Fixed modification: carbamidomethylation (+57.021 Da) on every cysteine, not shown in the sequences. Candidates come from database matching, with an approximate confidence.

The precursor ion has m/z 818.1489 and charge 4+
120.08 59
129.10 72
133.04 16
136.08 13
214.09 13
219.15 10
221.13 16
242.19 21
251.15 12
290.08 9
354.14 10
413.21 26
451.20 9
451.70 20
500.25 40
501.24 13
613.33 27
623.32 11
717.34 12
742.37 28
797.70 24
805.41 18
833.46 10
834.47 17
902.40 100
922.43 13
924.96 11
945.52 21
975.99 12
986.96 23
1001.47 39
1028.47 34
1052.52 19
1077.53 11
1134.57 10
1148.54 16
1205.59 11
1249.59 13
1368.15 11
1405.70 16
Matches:
* LKFM[Oxidation]SPLEDQTVKEGETATFVCELSHEK	98%
Modifications: oxidation on M4
Calculated monoisotopic mass: 3268.5632 Da
Matched intensity: 69%
Protein: Titin (TTN, Q8WZ42)
Position in protein: 12501-12528
Organism: Homo sapiens
Order not shown by the fragments: L1-K2, F3-S5, P6-L7, E8-D9, T11-V12, K13-E16, T17-A18, H26-K28
Peak labels: F immonium at 120.08, y1-H2O at 129.10, C(cam) immonium at 133.04, b2 at 242.19, internal-CE at 290.08, internal-SHE at 354.14, y3 at 413.21, y7++ at 451.70, y4 at 500.25, y8++ at 501.24, y5 at 613.33, b5 at 623.32, y6 at 742.37, b7 at 833.46, y7 at 902.40, b16++ at 924.96, y8 at 1001.47, b19-H2O++ at 1052.52, b9 at 1077.53, y9 at 1148.54, b10 at 1205.59, y10 at 1249.59, b12 at 1405.70

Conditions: The sample comes from Homo sapiens. Conditions of this sample: clinical group: histologically normal; time: fetal; material: heart; extract: basic reversed-phase peptide fractionation; method: basic reversed-phase fractionation, LTQ Orbitrap Elite; fraction: 10. The protease used was trypsin. Fragmentation was done with HCD.